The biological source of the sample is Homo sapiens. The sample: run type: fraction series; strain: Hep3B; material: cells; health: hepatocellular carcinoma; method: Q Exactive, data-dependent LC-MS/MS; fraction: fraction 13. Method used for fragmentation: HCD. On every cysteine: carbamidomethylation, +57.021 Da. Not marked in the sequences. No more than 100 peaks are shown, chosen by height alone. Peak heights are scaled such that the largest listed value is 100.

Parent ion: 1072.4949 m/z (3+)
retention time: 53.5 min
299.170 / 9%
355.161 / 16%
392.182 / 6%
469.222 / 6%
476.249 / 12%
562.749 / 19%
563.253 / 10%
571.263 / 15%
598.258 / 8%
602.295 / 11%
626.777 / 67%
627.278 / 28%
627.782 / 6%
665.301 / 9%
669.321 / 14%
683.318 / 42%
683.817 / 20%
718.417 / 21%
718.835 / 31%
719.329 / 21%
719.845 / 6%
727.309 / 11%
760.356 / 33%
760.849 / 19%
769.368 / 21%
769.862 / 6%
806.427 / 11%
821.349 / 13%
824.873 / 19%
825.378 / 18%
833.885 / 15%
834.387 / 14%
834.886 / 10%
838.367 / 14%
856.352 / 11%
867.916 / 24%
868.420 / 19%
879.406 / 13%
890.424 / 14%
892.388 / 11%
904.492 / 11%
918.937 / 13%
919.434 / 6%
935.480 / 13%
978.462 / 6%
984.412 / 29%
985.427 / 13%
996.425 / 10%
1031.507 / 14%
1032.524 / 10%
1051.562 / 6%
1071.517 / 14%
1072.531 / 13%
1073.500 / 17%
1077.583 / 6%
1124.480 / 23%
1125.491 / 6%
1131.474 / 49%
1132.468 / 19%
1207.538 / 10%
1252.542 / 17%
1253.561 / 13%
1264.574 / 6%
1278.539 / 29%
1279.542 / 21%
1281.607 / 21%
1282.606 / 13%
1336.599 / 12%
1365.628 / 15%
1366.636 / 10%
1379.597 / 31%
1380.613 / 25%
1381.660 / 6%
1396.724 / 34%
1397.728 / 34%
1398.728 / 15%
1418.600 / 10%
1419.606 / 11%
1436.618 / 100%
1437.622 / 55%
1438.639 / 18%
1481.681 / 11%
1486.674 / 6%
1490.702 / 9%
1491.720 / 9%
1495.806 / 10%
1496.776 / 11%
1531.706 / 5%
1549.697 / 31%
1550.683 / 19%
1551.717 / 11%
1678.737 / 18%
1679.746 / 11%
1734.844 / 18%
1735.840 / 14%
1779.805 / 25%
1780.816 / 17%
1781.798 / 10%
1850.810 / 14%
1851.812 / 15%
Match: PFGHDHFSAQQLATELGTFFQEEEMYR
Estimated probability: 90%
Calculated mass: 3214.4454 Da
Mass error: +5.4 ppm
From protein: GDH/6PGL endoplasmic bifunctional protein (H6PD, O95479)
Location: 175-201
Taxon: Homo sapiens
Measured neutral mass: 3214.463 Da
Matched peaks: y3 (469.222) | b10(2+) (562.749) | b10(2+) M+1 (563.253) | y4 (598.258) | b11(2+) (626.777) | b11(2+) M+1 (627.278) | b11(2+) M+2 (627.782) | b12(2+) (683.318) | b12(2+) M+1 (683.817) | b13(2+) (718.835) | y5 (727.309) | b14-H2O(2+) (760.356) | b14(2+) (769.368) | b14(2+) M+1 (769.862) | b15-H2O(2+) (824.873) | b15-H2O(2+) M+1 (825.378) | b15(2+) (833.885) | b15(2+) M+1 (834.387) | b15(2+) M+2 (834.886) | b7 (838.367) | y6 (856.352) | b16(2+) (890.424) | b17(2+) (918.937) | b17(2+) M+1 (919.434) | y7 (984.412) | b9 (996.425) | b10 (1124.480) | b10 M+1 (1125.491) | y8 (1131.474) | y8 M+1 (1132.468) | b11 (1252.542) | y9 (1278.539) | y9 M+1 (1279.542) | b12 (1365.628) | b12 M+1 (1366.636) | y10 (1379.597) | y10 M+1 (1380.613) | y11-H2O (1418.600) | y11-NH3 (1419.606) | y11 (1436.618) | y11 M+1 (1437.622) | y12-H2O (1531.706) | y12 (1549.697) | y13 (1678.737) | y13 M+1 (1679.746) | y14 (1779.805) | y14 M+1 (1780.816) | y15 (1850.810) | y15 M+1 (1851.812)